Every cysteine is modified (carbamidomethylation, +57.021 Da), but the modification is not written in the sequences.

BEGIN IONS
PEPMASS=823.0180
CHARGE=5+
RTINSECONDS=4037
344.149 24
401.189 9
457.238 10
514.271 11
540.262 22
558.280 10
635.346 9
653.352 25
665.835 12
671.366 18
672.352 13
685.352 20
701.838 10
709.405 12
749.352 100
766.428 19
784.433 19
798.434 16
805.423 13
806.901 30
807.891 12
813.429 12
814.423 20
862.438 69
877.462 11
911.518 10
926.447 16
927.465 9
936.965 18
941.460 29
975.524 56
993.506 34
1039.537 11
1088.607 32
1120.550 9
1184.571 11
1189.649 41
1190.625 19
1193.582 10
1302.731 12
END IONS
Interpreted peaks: 401.189 int PM[Oxidation]VG; 514.271 int PM[Oxidation]VGI; 701.838 b14^2+; 749.352 y13-H2O^2+; 806.901 y14^2+; 877.462 y8-CH4SO; 926.447 b10; 927.465 y25^3+; 936.965 b18^2+; 941.460 y8; 993.506 b19^2+; 1039.537 b11; 1120.550 y10-CH4SO; 1184.571 b12-H2O; 1193.582 b23^2+
Top candidate: AFITHGGANGIYEAIYHGIPM[Oxidation]VGIPLFADQPDNIAHM[Oxidation]K
Chance of being right: 60%
Next best: another sequence or form, 40%
Likely co-fragmented peptide: EDVLTLLLPVM[Oxidation]GDSK (2+), giving 344.149 b3; 558.280 b5; 671.366 b6; 862.438 y8; 975.524 y9; 1088.607 y10; 1189.649 y11; 1302.731 y12

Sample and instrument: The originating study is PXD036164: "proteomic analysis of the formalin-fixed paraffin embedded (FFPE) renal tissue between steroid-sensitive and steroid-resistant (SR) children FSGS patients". In terms of species, the sample is from Homo sapiens. The sample: material: kidney biopsy, formalin-fixed paraffin-embedded; clinical group: focal segmental glomerulosclerosis (children). The peptides result from digestion with trypsin. Instrument and fragmentation method: Q Exactive HF, HCD.